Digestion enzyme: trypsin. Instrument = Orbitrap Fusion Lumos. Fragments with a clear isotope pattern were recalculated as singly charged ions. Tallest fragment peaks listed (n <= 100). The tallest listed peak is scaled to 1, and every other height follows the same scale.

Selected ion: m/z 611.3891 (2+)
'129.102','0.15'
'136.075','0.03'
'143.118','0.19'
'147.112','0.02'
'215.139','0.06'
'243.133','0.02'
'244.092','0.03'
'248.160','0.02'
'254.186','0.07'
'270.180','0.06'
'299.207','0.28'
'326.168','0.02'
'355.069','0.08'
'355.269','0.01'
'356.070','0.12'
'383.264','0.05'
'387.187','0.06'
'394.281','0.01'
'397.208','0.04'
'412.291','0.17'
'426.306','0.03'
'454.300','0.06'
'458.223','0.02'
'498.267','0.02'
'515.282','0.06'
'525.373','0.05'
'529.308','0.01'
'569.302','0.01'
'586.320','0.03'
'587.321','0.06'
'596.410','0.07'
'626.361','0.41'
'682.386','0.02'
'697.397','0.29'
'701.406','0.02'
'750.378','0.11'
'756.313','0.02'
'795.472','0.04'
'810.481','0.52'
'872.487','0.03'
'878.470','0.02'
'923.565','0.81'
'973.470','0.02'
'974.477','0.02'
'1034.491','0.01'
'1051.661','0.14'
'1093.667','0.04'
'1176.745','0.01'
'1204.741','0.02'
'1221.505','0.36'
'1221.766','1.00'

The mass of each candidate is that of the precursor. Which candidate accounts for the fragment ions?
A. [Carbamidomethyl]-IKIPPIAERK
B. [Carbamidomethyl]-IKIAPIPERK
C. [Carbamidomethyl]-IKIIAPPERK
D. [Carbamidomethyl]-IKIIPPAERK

C - [Carbamidomethyl]-IKIIAPPERK. Matched ions (b and y): 6 for A, 7 for B, 11 for C and 8 for D.

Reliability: strong, 85%
Fragment annotation: {"129.102": "y1-H2O+", "143.118": "a1+", "147.112": "y1+", "299.207": "b2+", "355.269": "internal KII", "394.281": "b3-H2O+", "412.291": "b3+", "426.306": "internal KIIA", "525.373": "b4+", "529.308": "y4+", "596.410": "b5+", "626.361": "y5+", "697.397": "y6+", "810.481": "y7+", "923.565": "y8+", "1051.661": "y9+", "1221.766": "precursor+"}